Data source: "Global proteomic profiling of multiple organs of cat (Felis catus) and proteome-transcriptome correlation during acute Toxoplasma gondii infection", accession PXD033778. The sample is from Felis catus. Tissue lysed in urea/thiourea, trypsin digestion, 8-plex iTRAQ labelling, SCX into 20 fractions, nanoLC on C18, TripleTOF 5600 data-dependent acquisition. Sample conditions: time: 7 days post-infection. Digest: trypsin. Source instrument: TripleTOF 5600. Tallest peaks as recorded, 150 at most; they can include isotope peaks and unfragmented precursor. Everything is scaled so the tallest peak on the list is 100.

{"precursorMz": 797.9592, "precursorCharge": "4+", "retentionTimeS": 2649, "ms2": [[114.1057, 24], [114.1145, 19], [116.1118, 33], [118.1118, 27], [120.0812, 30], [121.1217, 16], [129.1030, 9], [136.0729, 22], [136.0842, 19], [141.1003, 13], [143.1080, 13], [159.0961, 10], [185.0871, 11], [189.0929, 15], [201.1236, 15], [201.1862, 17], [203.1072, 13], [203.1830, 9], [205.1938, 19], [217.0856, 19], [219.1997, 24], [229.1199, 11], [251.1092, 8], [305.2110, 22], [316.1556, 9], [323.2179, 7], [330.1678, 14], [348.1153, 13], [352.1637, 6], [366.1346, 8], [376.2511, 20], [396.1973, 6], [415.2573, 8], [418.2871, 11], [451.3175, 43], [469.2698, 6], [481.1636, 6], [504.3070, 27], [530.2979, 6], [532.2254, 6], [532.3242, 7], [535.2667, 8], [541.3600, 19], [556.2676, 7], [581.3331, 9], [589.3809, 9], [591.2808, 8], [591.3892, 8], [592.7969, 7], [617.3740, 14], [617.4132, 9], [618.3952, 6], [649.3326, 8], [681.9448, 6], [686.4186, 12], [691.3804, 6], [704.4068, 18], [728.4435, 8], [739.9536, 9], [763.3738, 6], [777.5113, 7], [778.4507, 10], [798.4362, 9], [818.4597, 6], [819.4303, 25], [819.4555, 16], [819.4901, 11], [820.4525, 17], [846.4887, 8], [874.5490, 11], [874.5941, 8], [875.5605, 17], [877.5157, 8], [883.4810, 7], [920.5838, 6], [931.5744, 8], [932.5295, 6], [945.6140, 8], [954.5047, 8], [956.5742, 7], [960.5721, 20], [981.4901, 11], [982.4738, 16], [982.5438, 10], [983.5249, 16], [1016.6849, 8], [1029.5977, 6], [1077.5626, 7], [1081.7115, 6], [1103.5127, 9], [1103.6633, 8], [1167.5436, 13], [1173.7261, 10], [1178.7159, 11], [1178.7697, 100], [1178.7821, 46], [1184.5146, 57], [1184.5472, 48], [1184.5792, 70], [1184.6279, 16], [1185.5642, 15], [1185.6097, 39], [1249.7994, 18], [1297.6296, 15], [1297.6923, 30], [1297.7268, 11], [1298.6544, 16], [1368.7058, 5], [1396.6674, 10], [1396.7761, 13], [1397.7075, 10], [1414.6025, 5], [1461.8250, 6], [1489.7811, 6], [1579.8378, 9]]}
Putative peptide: (itraq8)-AQLSDYSDIVTTLDLAPPTK(itraq8)K(itraq8), 0.90
Elemental formula: C122[13C]21H238N33[15N]3O44
Cleavages seen: 10 of 20
Source protein: RAD21 cohesin complex component (RAD21, A0ABI7XR14)
Precursor neutral mass: 3187.808 Da
Stretches of unproven order: L3-D5, Y6-D8, V10-D14, P18-K20
Identified fragments: 1178.7697 y5, 1184.5792 b8, 451.3175 y1, 116.1118 reporter ion, 118.1118 reporter ion, 504.3070 b2, 114.1057 reporter ion, 136.0729 Imm-Y, 305.2110 whole tag, 376.2511 b1, 114.1145 reporter ion, 541.3600 y4 2+, 1249.7994 y6, 121.1217 reporter ion, 819.4555 b5, 1297.6296 b9, 330.1678 int TLD, 1167.5436 b8-NH3, 686.4186 b4-H2O, 415.2573 int IVTT, 1081.7115 y4, 681.9448 y7 2+